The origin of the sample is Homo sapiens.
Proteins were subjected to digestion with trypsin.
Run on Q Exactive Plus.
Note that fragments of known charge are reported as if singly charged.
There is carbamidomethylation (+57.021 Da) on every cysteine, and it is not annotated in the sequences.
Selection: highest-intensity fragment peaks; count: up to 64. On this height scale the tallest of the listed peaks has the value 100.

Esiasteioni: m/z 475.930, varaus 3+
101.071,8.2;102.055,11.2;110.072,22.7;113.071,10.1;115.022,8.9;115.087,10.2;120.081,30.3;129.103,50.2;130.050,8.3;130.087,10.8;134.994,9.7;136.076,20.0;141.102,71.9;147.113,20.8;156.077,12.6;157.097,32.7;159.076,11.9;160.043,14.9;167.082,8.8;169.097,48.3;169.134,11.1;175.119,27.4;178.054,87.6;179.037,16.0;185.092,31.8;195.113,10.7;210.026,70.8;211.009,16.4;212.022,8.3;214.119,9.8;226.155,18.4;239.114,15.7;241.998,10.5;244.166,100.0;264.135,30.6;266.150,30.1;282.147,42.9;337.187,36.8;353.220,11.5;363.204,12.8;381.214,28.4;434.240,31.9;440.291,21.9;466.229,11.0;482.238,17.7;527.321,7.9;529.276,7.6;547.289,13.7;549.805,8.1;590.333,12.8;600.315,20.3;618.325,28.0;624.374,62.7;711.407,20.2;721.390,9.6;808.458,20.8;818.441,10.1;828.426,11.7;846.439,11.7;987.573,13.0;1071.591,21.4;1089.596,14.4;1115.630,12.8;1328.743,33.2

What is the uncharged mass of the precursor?
Applying (m/z − 1.00728) × 3 yields 1424.768 Da.

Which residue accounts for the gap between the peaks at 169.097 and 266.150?
A difference of 97.053 is observed; it matches proline (P), residue mass 97.053.

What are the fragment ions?
ion	m/z
y1 +K	147.113
y2 +P	244.166
y4 +PV	440.291
y5 +S	527.321
y6 +P	624.374
y7 +S	711.407
y8 +P	808.458
y11 +PPS	1089.596
b2 +AP	169.097
b3 +P	266.150
b4 +A	337.187
b5 +P	434.240
b7 +PS	618.325
y1-H2O	129.103
y1-NH3	130.087
y2-H2O	226.155
y11-H2O	1071.591
b7-H2O	600.315
a2	141.102
a7	590.333
int. PPS-H2O	264.135
int. PPS	282.147
int. PPAP	363.204
int. PSPV	381.214
int. PPSPS	466.229
int. PPAPPS	547.289

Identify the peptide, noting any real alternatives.
APPAPPSPSPSPVPK
Reliability: 99%

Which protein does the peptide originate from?
Lysosome-associated membrane glycoprotein 1 (LAMP1, P11279), residues 201 to 215.

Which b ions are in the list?
b2, b3, b4, b5 and b7.

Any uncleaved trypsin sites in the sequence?
None.